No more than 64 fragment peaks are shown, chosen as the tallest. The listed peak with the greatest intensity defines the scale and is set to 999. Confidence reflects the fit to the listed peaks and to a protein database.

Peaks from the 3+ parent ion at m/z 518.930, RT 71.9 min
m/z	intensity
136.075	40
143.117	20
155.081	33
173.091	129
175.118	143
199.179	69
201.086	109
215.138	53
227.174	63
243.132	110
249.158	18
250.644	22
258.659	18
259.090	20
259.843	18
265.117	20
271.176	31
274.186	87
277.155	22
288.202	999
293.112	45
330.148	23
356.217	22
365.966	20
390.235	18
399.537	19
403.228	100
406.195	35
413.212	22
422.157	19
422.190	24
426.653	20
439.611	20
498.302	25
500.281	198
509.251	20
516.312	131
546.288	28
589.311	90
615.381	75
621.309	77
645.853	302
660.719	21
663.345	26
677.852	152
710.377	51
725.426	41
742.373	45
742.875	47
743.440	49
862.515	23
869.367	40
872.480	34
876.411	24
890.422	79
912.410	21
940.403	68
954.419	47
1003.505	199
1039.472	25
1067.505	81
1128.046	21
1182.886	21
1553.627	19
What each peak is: a2+ 173.09 | y1+ 175.12 | b2+ 201.09 | int EI-CO 215.14 | int EI 243.13 | y4++ 258.66 | int LE[Cation:Na] 265.12 | y2-NH3+ 271.18 | y2+ 288.20 | y3+ 403.23 | y4-H2O+ 498.30 | y4+ 516.31 | y11-CH4SO++ 589.31 | y5+ 615.38 | y11++ 621.31 | y12-CH4SO++ 645.85 | y12++ 677.85 | y13-CH4SO++ 710.38 | y7-H2O+ 725.43 | y13++ 742.37 | y13++ M+1 742.88 | y7+ 743.44 | b8+ 869.37 | a9+ 912.41 | b9+ 940.40 | b10+ 1039.47
Top hit: AEISM[Oxidation]LEGAVLDIR, carrying a sodium ion in place of a proton (+21.982 Da) at an undetermined site - 0.90
Protein match: Glutathione S-transferase class-mu 26 kDa isozyme (P08515); Neutral mass: 1553.768 Da

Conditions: Sample species: Mus musculus. The study asks how the Rac-GEF Tiam1 controls neutrophil adhesion, migration and effector responses. Proteins binding nucleotide-free GST-Rac1-G15A were pulled down from fMLP-stimulated wild type and Tiam1 knockout mouse neutrophils and identified by mass spectrometry. Recorded for this sample: material: neutrophils; treatment: fMLP; bait GST-Rac1-G15A; extract: GST-Rac1-G15A pull-down, high-pH reversed-phase fractions. Protease: trypsin. Note that the data were acquired on Orbitrap Fusion Lumos with HCD fragmentation.